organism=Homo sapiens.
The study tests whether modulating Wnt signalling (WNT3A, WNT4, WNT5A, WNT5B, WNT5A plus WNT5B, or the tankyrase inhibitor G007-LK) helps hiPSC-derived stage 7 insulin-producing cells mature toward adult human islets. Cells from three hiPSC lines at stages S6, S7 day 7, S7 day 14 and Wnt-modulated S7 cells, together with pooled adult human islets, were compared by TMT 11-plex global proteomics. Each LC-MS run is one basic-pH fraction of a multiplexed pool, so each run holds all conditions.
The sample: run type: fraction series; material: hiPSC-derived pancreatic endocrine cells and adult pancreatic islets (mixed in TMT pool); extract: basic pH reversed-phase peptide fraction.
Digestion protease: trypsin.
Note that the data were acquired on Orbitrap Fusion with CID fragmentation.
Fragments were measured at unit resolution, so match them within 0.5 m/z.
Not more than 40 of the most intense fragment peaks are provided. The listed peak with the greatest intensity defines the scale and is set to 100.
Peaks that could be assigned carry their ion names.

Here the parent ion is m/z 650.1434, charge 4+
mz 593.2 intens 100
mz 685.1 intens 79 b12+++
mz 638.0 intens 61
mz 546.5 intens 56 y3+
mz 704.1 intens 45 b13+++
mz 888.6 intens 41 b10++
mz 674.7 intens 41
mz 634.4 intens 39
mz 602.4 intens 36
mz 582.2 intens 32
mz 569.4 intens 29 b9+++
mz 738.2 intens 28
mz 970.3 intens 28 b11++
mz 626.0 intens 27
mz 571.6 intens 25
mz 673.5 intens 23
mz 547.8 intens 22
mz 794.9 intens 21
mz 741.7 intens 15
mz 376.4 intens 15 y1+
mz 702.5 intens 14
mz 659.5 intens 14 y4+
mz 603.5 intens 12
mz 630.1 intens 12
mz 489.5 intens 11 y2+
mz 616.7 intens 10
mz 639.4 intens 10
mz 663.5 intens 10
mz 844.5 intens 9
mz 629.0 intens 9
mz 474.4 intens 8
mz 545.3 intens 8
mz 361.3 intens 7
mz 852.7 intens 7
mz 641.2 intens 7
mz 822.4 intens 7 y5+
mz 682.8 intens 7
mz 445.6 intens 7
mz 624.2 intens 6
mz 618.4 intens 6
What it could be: {"(+229.16)-M(+15.99)K(+229.16)DK(+229.16)GEIAQAYIGLK(+229.16)": 0.99}
Chemical formula: C106[13C]16H205N23[15N]4O31S | Calculated mass: 2596.5434 Da | Cleavages seen: 6 of 14 | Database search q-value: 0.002 | Protein's organism: Homo sapiens